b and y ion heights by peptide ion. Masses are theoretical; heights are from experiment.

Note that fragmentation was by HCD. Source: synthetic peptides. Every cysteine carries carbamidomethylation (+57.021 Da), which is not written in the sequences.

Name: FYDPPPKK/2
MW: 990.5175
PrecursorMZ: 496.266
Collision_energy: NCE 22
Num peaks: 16
147.113 2 y1
275.208 1 y2
283.687 4 y5^2
311.139 18 b2
341.200 1 y6^2
372.261 2 y3
422.732 2 y7^2
426.166 54 b3
469.313 3 y4
523.219 1 b4
566.366 100 y5
620.271 1 b5
681.393 21 y6
717.324 1 b6
844.456 4 y7
845.419 2 b7

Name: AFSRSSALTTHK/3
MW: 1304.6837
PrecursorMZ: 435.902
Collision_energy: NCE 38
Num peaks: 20
147.113 34 y1
219.113 15 b2
243.637 4 y4^2
284.172 100 y2
300.179 3 y5^2
385.219 35 y3
461.243 12 b9^2
462.246 19 b4
486.267 65 y4
544.296 53 y10^2
549.278 6 b5
599.351 19 y5
617.831 22 y11^2
636.310 47 b6
670.388 6 y6
707.347 62 b7
757.420 2 y7
820.431 6 b8
844.452 6 y8
921.479 2 b9

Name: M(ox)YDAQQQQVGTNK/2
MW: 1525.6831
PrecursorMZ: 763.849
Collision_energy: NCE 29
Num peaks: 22
147.113 8 y1
261.156 26 y2
311.106 54 b2
362.203 15 y3
419.225 100 y4
426.133 57 b3
497.170 28 b4
515.767 2 y9^2
518.293 43 y5
625.229 15 b5
646.352 27 y6
690.331 1 y12^2
753.287 11 b6
774.410 30 y7
881.346 6 b7
902.469 45 y8
1009.404 8 b8
1030.528 32 y9
1101.565 44 y10
1108.473 7 b9
1216.592 61 y11
1379.655 9 y12

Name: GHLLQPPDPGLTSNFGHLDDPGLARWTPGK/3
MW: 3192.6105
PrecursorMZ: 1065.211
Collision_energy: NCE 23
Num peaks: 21
195.088 22 b2
301.187 3 y3
308.172 41 b3
421.256 29 b4
541.809 3 y10^2
549.314 100 b5
646.367 4 b6
858.447 11 b8
941.484 2 b18^2
984.490 2 y18^2
998.997 2 b19^2
1056.511 22 b20^2
1082.611 36 y10
1168.593 33 y22^2
1197.637 5 y11
1226.106 2 y23^2
1274.633 6 y24^2
1323.159 93 y25^2
1387.188 6 y26^2
1443.730 8 y27^2
1500.272 4 y28^2

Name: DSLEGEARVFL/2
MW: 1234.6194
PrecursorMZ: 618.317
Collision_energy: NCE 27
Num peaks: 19
132.102 22 y1
203.066 15 b2
279.170 33 y2
316.150 22 b3
378.239 3 y3
429.701 8 b8^2
445.193 17 b4
460.745 3 y8^2
479.235 9 b9^2
517.287 14 y9^2
534.340 9 y4
605.377 25 y5
734.420 9 y6
791.441 100 y7
858.395 10 b8
920.484 64 y8
957.464 32 b9
1033.568 7 y9
1104.532 9 b10

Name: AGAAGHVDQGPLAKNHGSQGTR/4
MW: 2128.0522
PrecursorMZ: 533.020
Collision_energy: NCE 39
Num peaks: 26
129.066 79 b2
175.119 40 y1
200.103 62 b3
328.162 25 b5
333.188 15 y3
371.683 28 y7^2
461.247 16 y4
492.752 18 y9^2
528.271 57 y10^2
548.279 28 y5
584.813 30 y11^2
601.307 29 y17^3
605.300 100 y6
620.314 19 y18^3
633.339 36 y12^2
643.993 16 y19^3
661.850 51 y13^2
679.316 19 b8
686.679 18 y21^3
742.359 72 y7
783.393 56 y15^2
832.927 29 y16^2
856.402 70 y8
864.396 23 b10
984.497 32 y9
1055.534 23 y10

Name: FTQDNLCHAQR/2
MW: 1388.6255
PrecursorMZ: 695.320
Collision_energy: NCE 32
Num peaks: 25
175.119 30 y1
249.123 19 b2
303.178 28 y2
336.156 4 y5^2
374.215 48 y3
377.182 3 b3
392.698 3 y6^2
449.719 15 y7^2
492.209 9 b4
507.233 13 y8^2
511.274 60 y4
571.262 35 y9^2
606.252 5 b5
621.786 62 y10^2
671.304 100 y5
719.336 6 b6
784.388 38 y6
879.367 1 b7
898.431 55 y7
1013.458 78 y8
1016.425 5 b8
1087.463 4 b9
1141.517 49 y9
1215.521 4 b10
1242.564 7 y10

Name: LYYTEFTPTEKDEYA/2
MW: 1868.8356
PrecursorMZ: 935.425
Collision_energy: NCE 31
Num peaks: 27
253.118 39 y2
277.155 100 b2
382.161 1 y3
440.218 19 b3
476.717 3 y8^2
497.188 1 y4
527.240 1 y9^2
541.266 11 b4
625.283 33 y5
665.296 3 y11^2
670.308 7 b5
744.848 1 b12^2
754.325 11 y6
797.351 1 y13^2
809.370 1 b13^2
817.377 4 b6
855.373 6 y7
918.424 4 b7
952.426 82 y8
1053.474 29 y9
1200.542 17 y10
1329.584 11 y11
1430.632 15 y12
1488.689 3 b12
1593.696 8 y13
1617.732 11 b13
1756.759 1 y14

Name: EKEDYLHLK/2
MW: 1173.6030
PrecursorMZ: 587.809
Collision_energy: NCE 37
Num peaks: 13
147.113 79 y1
258.145 12 b2
260.197 76 y2
387.187 19 b3
397.256 100 y3
502.214 4 b4
510.340 22 y4
523.287 19 y8^2
673.403 28 y5
778.362 5 b6
788.430 36 y6
915.421 12 b7
917.473 61 y7

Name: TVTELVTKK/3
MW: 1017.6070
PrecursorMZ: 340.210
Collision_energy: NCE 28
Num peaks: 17
147.113 18 y1
188.631 2 y3^2
201.123 33 b2
238.166 2 y4^2
275.208 25 y2
294.708 4 y5^2
302.171 4 b3
359.229 4 y6^2
376.255 64 y3
409.753 27 y7^2
431.214 6 b4
459.287 2 y8^2
475.324 50 y4
544.298 3 b5
588.408 100 y5
717.451 29 y6
818.498 12 y7

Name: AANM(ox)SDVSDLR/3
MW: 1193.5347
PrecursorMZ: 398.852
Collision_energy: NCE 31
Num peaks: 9
143.081 15 b2
175.119 30 y1
257.124 8 b3
288.203 100 y2
403.230 6 y3
490.262 25 y4
589.330 18 y5
704.357 12 y6
791.389 11 y7

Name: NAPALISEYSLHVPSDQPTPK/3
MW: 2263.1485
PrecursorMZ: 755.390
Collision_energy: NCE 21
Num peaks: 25
147.113 1 y1
186.087 38 b2
244.166 2 y2
283.140 6 b3
354.177 4 b4
435.222 1 y8^2
467.261 11 b5
553.285 2 y10^2
570.325 4 y5
580.345 6 b6
609.828 1 y11^2
648.833 2 b12^2
653.344 3 y12^2
667.377 2 b7
698.367 3 b13^2
734.875 5 y13^2
746.893 10 b14^2
799.396 9 y14^2
842.912 34 y15^2
869.436 26 y8
899.455 33 y16^2
955.997 19 y17^2
968.505 4 y9
991.515 8 y18^2
1040.042 100 y19^2

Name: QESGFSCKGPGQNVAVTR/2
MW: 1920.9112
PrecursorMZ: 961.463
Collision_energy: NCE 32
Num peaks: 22
175.119 12 y1
258.108 5 b2
276.167 17 y2
375.235 12 y3
446.272 17 y4
545.341 4 y5
549.230 3 b5
563.820 5 y11^2
643.835 10 y12^2
659.383 8 y6
687.351 4 y13^2
760.886 3 y14^2
789.396 17 y15^2
832.912 35 y16^2
897.434 4 y17^2
924.388 3 b8
941.516 42 y9
981.409 3 b9
998.538 100 y10
1126.633 21 y11
1286.663 13 y12
1373.695 12 y13

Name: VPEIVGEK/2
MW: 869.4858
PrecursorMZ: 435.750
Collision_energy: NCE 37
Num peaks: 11
147.113 46 y1
197.128 14 b2
276.155 12 y2
326.171 8 b3
333.177 100 y3
386.216 85 y7^2
432.245 90 y4
439.255 14 b4
545.329 81 y5
674.372 100 y6
771.425 48 y7